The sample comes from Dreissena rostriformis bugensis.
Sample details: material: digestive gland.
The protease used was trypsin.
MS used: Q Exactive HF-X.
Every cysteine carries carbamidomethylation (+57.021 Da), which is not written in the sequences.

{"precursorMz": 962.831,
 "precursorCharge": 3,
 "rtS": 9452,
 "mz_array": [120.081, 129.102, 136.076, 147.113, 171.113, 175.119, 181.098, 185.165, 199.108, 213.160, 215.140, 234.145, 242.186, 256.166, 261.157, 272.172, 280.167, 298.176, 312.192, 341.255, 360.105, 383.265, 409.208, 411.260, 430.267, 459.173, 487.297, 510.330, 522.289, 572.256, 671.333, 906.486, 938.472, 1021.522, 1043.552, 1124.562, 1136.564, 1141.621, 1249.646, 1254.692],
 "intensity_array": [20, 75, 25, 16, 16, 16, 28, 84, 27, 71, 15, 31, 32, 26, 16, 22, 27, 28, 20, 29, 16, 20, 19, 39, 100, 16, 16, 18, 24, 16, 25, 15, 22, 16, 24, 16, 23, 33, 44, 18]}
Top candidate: VLEPTVLMEMTLSDGNIHTFEVPVSK - fairly high
Modified residues: none | Chemical formula: C128H208N30O41S2 | Calculated monoisotopic mass: 2885.4555 Da | Bond coverage: 7 of 25 | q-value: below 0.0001 | Observed mass: 2885.471 Da
Assigned peaks: 430.27 y4, 185.17 a2, 129.10 y1-H2O, 213.16 b2, 411.26 PTVL internal, 234.15 y2, 298.18 PTV internal, 280.17 PTV-H2O internal, 256.17 y5-H2O++, 1043.55 y9, 120.08 imm(F), 147.11 y1, 1124.56 y20++, 906.49 y8